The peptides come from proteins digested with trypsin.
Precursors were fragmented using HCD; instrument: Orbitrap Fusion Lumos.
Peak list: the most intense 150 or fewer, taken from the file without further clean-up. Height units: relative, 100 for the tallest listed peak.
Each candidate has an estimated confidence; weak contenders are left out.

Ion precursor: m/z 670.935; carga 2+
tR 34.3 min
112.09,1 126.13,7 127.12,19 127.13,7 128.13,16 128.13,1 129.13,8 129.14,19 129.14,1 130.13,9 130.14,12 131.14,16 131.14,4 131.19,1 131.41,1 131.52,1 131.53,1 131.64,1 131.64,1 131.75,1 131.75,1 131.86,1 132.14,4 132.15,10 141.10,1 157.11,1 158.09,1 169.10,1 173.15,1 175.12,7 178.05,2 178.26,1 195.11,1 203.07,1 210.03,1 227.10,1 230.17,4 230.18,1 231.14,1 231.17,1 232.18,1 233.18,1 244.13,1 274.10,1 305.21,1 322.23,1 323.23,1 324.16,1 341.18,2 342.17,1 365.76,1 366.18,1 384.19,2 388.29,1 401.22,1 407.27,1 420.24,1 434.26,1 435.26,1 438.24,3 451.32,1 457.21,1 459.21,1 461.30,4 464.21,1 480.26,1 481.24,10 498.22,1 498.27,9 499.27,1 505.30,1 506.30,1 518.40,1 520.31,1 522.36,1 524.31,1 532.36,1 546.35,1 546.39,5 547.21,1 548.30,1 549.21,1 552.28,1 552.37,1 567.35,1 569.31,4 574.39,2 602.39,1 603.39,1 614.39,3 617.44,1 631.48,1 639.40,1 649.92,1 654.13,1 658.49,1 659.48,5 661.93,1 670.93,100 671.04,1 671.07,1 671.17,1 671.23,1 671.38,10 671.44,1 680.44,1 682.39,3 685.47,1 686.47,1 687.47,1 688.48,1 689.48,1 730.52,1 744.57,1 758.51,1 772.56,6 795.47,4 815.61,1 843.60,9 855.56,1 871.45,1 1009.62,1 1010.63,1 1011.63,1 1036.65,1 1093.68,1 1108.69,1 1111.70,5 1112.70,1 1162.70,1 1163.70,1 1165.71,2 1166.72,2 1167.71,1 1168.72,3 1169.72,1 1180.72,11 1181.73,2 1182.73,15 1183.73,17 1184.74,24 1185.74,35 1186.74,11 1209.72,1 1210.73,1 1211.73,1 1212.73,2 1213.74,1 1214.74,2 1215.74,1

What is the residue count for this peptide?
Residue count: 9.

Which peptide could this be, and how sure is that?
IK[TMTpro]IIAPPER, confident

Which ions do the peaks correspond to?
112.09 is R-NH3 immonium, 126.13 is reporter ion, 127.12 is reporter ion, 127.13 is reporter ion, 128.13 is reporter ion, 128.13 is reporter ion, 129.13 is reporter ion, 129.14 is reporter ion, 129.14 is reporter ion, 130.13 is reporter ion, 130.14 is reporter ion, 131.14 is reporter ion, 131.14 is reporter ion, 132.14 is reporter ion, 132.15 is reporter ion, 157.11 is y1-H2O+, 158.09 is y1-NH3+, 175.12 is y1+, 305.21 is tag ion, 324.16 is internal PPE, 384.19 is y3-NH3+, 401.22 is y3+, 480.26 is y4-H2O+, 481.24 is y4-NH3+, 498.27 is y4+, 499.27 is y4+ 13C, 518.40 is a2+, 546.39 is b2+, 552.28 is y5-NH3+, 569.31 is y5+, 614.39 is y8++, 631.48 is a3+, 659.48 is b3+, 661.93 is prec-H2O++, 670.93 is prec++, 682.39 is y6+, 730.52 is internal K[TMTpro]IIA, 744.57 is a4+, 772.56 is b4+, 795.47 is y7+, 815.61 is a5+, 843.60 is b5+

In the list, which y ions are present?
y1, y3, y4, y5, y6, y7 and y8.

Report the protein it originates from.
Actin, cytoplasmic 2 (Actg1, P63260), residues 327 to 335; it is shared, with other genes numbering 6.

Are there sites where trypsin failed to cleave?
Missed sites: 1, after K2.

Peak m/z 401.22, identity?
At m/z 401.22: y3+, corresponding to the last 3 residues (PER), charge 1+.